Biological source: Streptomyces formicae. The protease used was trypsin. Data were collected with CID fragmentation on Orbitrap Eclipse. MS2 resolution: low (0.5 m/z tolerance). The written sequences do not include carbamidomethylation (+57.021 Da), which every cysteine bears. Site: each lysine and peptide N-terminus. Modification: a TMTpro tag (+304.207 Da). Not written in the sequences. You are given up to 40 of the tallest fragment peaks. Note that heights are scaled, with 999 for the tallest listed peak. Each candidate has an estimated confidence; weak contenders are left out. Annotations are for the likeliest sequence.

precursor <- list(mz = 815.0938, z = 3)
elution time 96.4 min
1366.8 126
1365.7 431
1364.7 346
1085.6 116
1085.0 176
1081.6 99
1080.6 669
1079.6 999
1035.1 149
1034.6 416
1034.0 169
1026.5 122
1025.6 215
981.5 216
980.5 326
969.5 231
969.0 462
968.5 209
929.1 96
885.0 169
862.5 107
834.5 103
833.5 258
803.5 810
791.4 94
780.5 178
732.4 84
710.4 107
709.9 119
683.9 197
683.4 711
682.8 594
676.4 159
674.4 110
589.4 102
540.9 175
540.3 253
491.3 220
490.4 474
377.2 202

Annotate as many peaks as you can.
m/z 377.2: y3+ +TTR
m/z 490.4: y4+ +L
m/z 589.4: y5+ +V
m/z 676.4: y6+ +S
m/z 862.5: y8+ +DA
m/z 1025.6: y9+ +Y
m/z 1364.7: y12+ +PEL
m/z 682.8: y12++
m/z 732.4: y13++ +V
m/z 833.5: b5+
m/z 980.5: b6+ +F
m/z 1079.6: b7+ +V
m/z 540.3: b7++
m/z 709.9: b10++ +PEL
m/z 791.4: b11++ +Y
m/z 1034.0: b16++
m/z 1085.0: b17++ +T
m/z 968.5: b15-H2O++
m/z 981.5: b6+ isotope
m/z 1026.5: y9+ isotope
m/z 1080.6: b7+ isotope

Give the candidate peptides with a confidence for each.
NLDEGFVPELYDASVLTTR (0.99)